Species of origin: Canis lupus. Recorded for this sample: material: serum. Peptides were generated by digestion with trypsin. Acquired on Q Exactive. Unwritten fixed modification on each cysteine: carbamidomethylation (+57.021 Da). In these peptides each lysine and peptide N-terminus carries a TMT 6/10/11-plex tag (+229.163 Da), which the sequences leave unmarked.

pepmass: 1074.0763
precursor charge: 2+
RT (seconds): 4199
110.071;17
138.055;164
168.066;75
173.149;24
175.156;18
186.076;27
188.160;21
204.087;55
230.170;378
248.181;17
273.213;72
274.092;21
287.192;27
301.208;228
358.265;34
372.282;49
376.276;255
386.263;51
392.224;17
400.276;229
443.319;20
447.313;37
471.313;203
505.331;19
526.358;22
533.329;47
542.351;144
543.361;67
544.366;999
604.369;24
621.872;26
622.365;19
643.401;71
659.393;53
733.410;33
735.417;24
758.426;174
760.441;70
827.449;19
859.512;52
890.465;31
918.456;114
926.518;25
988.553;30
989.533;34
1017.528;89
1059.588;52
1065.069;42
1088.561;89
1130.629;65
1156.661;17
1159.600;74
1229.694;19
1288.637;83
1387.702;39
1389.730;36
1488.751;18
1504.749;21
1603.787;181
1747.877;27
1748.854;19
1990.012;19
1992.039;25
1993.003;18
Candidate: AVAATDCVAAEVTDPAK
Conf.: firm, 99%
Calculated monoisotopic mass: 2146.1346 Da
Bonds covered: 16 of 16
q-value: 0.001
From protein: Alpha-2-HS-glycoprotein (AHSG, A0A8C0P2U0)
Residues: 202-218
Species: Canis lupus
Residues whose order the peaks leave open: none
Peak annotations:
- 230.17: whole tag
- 273.21: a1
- 301.21: b1
- 358.27: y1-H2O
- 372.28: a2
- 376.28: y1
- 400.28: b2
- 443.32: a3
- 447.31: y2
- 471.31: b3
- 526.36: y3-H2O
- 542.35: b4
- 544.37: y3
- 643.40: b5
- 659.39: y4
- 758.43: b6
- 760.44: y5
- 859.51: y6
- 890.47: a7
- 918.46: b7
- 988.55: y7
- 989.53: a8
- 1017.53: b8
- 1059.59: y8
- 1065.07: precursor-H2O^2
- 1088.56: b9
- 1130.63: y9
- 1159.60: b10
- 1229.69: y10
- 1288.64: b11
- 1387.70: b12
- 1389.73: y11
- 1488.75: b13
- 1504.75: y12
- 1603.79: b14
- 1747.88: y15